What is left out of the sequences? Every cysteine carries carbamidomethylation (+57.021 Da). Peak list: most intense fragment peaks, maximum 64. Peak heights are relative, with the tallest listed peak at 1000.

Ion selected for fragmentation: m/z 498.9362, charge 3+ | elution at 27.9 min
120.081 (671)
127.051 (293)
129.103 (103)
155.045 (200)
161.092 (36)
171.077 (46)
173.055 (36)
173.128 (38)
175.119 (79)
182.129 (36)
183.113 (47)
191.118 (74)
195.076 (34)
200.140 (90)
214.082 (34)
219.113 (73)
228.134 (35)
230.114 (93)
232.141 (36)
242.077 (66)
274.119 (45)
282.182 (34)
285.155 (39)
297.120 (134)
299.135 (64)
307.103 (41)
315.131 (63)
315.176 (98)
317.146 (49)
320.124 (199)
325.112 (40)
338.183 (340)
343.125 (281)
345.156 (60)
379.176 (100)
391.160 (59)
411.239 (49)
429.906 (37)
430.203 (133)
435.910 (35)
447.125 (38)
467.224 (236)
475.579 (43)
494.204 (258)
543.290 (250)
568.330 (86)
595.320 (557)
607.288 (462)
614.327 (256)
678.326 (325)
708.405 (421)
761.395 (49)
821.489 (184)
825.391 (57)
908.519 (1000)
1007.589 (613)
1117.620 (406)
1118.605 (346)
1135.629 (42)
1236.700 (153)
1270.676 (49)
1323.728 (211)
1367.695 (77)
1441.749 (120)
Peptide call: GNSTQVSLIKEYR - 99%
Mods: none
Cleavages seen: 11 of 12
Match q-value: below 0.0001
Protein match: 14-3-3 domain-containing protein (SMACR_00625, A0A8S8ZRF9)
Residues: 73-85
Taxon: Sordaria macrospora
Measured neutral mass: 1493.787 Da
Stretches of unproven order: G1-N2
Fragment assignments: 175.119 y1; 338.183 y2; 467.224 y3; 595.320 y4; 708.405 y5; 821.489 y6; 908.519 y7; 1007.589 y8; 568.330 y9++; 1236.700 y10; 1323.728 y11; 155.045 b2-NH3; 242.077 b3-NH3; 343.125 b4-NH3; 200.140 int. QV-CO; 228.134 int. QV; 230.114 int. TQ; 299.135 int. STQ-H2O; 317.146 int. STQ
Apparently also in the isolation window: GDFALDM[+15.9949]GR, charge 2, m/z 499.22; its peaks: 173.055 b2; 232.141 y2; 320.124 b3; 379.176 y3; 391.160 b4; 494.204 y4; 607.288 y5; 678.326 y6; 825.391 y7

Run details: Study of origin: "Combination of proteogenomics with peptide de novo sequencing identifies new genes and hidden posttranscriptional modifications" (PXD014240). The sample originates from Sordaria macrospora. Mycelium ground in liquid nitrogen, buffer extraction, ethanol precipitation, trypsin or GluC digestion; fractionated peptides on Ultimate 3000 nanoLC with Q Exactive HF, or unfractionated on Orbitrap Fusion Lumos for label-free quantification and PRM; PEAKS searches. Sample details: strain: R19027 (wild type); genotype: wild type; genome: PRJNA391581; material: mycelium; time: 7 days; medium: BMM liquid medium; method: trypsin digestion, pH 8. The protease here was trypsin.